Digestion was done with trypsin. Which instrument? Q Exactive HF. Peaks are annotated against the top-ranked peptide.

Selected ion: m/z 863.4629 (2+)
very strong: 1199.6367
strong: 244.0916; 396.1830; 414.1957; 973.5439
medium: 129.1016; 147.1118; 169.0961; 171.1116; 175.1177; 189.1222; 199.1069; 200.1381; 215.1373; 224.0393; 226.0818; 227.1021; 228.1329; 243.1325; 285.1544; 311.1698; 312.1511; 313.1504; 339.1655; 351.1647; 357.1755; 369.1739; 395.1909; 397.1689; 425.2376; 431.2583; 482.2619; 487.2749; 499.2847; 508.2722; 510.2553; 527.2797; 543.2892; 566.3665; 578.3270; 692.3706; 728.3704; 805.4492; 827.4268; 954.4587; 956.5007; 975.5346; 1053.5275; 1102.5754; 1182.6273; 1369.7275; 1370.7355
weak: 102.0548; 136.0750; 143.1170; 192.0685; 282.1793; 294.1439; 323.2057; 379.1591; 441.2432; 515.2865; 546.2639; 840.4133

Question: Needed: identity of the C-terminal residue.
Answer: Lysine, written K.

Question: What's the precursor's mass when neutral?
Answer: A neutral mass of 1724.911 Da follows from (m/z − 1.00728) × 2.

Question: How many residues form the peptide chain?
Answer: 16 residues in total.

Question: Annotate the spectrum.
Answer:
| m/z | ion |
|---|---|
| 147.11 | y1 |
| 431.26 | y4 |
| 578.33 | y5 |
| 692.37 | y6 |
| 805.45 | y7 |
| 973.54 | y9 |
| 487.27 | y9 2+ |
| 1102.58 | y10 |
| 1199.64 | y11 |
| 1369.73 | y13 |
| 244.09 | b2 |
| 357.18 | b3 |
| 414.20 | b4 |
| 527.28 | b5 |
| 129.10 | y1-H2O |
| 226.08 | b2-H2O |
| 339.17 | b3-H2O |
| 396.18 | b4-H2O |
| 397.17 | b4-NH3 |
| 510.26 | b5-NH3 |
| 102.05 | a1 |
| 499.28 | a5 |
| 143.12 | int. LG-CO |
| 169.10 | int. PA |
| 171.11 | int. LG |
| 199.11 | int. PE-CO |
| 200.14 | int. NL-CO |
| 227.10 | int. PE |
| 228.13 | int. NL |
| 282.18 | int. PAI |
| 285.15 | int. NLG |
| 395.19 | int. PEPA |
| 508.27 | int. PEPAI |
| 543.29 | int. PAINF |
| 1370.74 | y13 isotope |

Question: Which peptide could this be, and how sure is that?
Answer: ENLGLPEPAINFANVK, high, 99%

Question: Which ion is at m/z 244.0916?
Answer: m/z 244.0916 = b2; the first 2 residues (EN), charge 1+.